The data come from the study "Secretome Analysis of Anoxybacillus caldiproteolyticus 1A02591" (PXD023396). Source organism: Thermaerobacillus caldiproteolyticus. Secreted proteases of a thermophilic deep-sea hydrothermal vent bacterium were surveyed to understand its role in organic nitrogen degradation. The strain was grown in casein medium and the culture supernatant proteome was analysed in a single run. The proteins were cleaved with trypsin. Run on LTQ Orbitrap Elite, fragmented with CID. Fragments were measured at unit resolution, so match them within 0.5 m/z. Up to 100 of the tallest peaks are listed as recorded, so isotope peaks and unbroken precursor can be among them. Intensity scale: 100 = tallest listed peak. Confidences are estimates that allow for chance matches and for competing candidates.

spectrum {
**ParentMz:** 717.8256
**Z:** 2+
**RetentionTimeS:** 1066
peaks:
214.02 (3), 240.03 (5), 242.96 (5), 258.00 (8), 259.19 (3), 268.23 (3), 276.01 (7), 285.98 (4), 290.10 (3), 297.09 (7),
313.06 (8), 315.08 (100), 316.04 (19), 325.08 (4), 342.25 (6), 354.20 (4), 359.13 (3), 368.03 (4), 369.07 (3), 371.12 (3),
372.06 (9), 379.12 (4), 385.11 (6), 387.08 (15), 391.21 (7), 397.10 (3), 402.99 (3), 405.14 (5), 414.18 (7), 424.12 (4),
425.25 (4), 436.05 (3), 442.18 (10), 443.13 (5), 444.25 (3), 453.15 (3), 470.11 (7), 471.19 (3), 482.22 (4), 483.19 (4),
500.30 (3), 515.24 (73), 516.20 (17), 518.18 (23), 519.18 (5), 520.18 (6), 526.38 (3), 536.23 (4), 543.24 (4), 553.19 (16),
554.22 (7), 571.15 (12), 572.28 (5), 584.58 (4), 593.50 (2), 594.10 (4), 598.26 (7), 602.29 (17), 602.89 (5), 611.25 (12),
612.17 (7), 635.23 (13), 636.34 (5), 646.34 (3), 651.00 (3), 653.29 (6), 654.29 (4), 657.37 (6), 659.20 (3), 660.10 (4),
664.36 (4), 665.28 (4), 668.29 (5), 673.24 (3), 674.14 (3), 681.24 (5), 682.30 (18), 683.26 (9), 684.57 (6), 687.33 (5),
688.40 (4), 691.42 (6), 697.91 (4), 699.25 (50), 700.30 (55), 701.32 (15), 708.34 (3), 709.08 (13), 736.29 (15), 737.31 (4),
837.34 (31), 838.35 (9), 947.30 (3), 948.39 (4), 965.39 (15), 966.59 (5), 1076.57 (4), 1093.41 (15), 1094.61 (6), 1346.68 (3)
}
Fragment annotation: 290.10: y2 +DR, 391.21: y3 +T, 520.18: y4 +E, 635.23: y5 +D, 736.29: y6 +T, 837.34: y7 +T, 965.39: y8 +Q, 1093.41: y9 +Q, 611.25: y10++ +Q, 214.02: b2 +VN, 342.25: b3 +Q, 598.26: b5 +QQ, 699.25: b6 +T, 947.30: y8-H2O, 948.39: y8-NH3, 602.29: y10-H2O++, 325.08: b3-NH3, 453.15: b4-NH3, 681.24: b6-H2O, 682.30: b6-NH3, 442.18: a4, 709.08: precursor-H2O++, 636.34: y5 M+1, 683.26: b6-NH3 M+1, 737.31: y6 M+1, 838.35: y7 M+1, 966.59: y8 M+1
Peptide matches: {"VNQQQTTDETDR": "near certain"}
Modified residues: none | Monoisotopic mass: 1433.6383 Da | Mass error: -1.1 ppm | Explained intensity: 32% | Backbone bonds with an ion: 9 of 11 | From protein: Stage III sporulation protein AG (HNR31_000175, A0A7V9Z3K3) | Residues: 115-126 | Organism: Thermaerobacillus caldiproteolyticus | Neutral mass: 1433.637 Da | Residues the ladder does not order: V1-N2, D11-R12